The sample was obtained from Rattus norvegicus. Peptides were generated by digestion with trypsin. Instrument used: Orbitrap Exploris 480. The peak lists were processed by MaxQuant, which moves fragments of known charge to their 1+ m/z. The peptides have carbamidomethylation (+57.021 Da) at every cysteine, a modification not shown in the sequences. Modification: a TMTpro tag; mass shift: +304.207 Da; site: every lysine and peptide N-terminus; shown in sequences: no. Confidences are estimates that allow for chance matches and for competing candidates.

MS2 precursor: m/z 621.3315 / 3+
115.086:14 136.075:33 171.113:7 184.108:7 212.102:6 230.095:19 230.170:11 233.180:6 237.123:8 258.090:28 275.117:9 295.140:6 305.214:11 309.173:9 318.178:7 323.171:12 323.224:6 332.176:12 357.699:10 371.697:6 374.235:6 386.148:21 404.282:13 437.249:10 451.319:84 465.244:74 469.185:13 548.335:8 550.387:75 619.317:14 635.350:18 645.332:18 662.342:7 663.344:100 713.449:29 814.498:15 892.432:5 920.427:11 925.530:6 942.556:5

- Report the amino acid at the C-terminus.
  K, that is, lysine.

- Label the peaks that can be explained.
  - y1 +K, 451.32
- y2 +V, 550.39
- y3 +Y, 713.45
- y4 +T, 814.50
- y5 +Q, 942.56
- b1 +C, 465.24
- b3 +PT, 663.34
- b5 +PC, 920.43
- y5-NH3, 925.53
- b3-H2O, 645.33
- a1, 437.25
- a3, 635.35
- a5, 892.43
- int. PC-CO, 230.10
- int. PC, 258.09
- int. PCQ, 386.15
- Y immonium, 136.08
- intact tag, 305.21

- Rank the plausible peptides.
  CPTPCQTYVK
Chance of being right: 0.99
Could also be: nothing close

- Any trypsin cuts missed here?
  Missed cleavages: none.

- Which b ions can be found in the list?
  b1, b3 and b5.